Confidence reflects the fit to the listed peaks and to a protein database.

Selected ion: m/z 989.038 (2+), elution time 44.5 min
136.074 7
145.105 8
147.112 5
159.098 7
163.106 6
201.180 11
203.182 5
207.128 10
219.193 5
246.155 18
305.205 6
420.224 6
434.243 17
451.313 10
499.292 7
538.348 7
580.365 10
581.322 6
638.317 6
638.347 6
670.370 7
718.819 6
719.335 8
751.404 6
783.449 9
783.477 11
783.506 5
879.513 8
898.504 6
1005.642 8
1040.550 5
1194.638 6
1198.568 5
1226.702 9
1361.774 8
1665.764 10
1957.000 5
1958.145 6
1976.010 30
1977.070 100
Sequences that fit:
- [iTRAQ8plex]-EFGISVAADLPLVDAR [90%]
Mods: an iTRAQ 8-plex tag on the N-terminus
Chemical formula: C82[13C]7H145N22[15N]O27
Calculated mass: 1976.0885 Da
Cleavages seen: 5 of 15
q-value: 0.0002
Measured neutral mass: 1976.061 Da
Order taken from the database: E1-F2, I4-A8, L10-D14, A15-R16
Identified fragments:
mz,ion
246.155,y2
783.477,y7
898.504,y8
670.370,y13²⁺
581.322,b2
638.347,b3
1194.638,b9

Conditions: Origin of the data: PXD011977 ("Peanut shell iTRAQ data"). The sample was taken from Arachis hypogaea. Digestion enzyme: trypsin. Instrument = TripleTOF 5600.